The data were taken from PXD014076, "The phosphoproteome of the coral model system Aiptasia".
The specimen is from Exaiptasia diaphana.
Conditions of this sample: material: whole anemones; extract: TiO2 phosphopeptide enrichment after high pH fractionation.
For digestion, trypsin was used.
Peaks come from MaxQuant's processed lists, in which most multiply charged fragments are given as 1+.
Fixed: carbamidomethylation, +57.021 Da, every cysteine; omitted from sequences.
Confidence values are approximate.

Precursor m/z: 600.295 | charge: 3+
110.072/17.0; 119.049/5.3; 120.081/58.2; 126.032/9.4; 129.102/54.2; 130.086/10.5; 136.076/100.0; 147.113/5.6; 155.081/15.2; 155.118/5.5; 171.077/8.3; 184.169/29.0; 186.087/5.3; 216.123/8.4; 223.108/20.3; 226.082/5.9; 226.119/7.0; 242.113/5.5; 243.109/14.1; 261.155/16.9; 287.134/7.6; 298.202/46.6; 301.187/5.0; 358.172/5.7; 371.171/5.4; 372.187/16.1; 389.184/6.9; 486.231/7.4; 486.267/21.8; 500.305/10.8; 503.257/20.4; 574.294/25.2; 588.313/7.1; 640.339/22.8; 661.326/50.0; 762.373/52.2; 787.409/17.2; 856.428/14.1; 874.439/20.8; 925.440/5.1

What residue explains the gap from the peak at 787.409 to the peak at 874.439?
A gap of 87.030 fits serine (S), residue mass 87.032.

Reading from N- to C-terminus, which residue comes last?
K = lysine.

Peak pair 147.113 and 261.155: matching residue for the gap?
The difference is 114.042, which corresponds to asparagine (N), residue mass 114.043.

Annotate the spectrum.
147.113 is y1 +K | 261.155 is y2 +N | 503.257 is y4 +NQ | 574.294 is y5 +A | 661.326 is y6 +S | 762.373 is y7 +T | 925.440 is y8 +Y | 486.267 is b5 | 640.339 is b7 +PG | 787.409 is b8 +F | 874.439 is b9 +S | 129.102 is y1-H2O | 130.086 is y1-NH3 | 372.187 is y3-NH3 | 486.231 is y4-NH3 | 856.428 is b9-H2O | 155.081 is internal-PG | 186.087 is internal-GQ | 226.119 is internal-APG | 243.109 is internal-NQ | 287.134 is internal-TGQ | 358.172 is internal-TGQA | 389.184 is internal-PGFS | 120.081 is imm(F) | 136.076 is imm(Y)

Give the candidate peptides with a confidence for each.
KTGQAPGFSYTSANQNK
Match probability: 99%

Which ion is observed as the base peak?
At m/z 136.076: imm(Y), corresponding to the immonium ion of tyrosine.

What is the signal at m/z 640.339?
Peak at m/z 640.339, assigned b7: the first 7 residues (KTGQAPG), charge 1+.

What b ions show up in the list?
b5, b7, b8 and b9.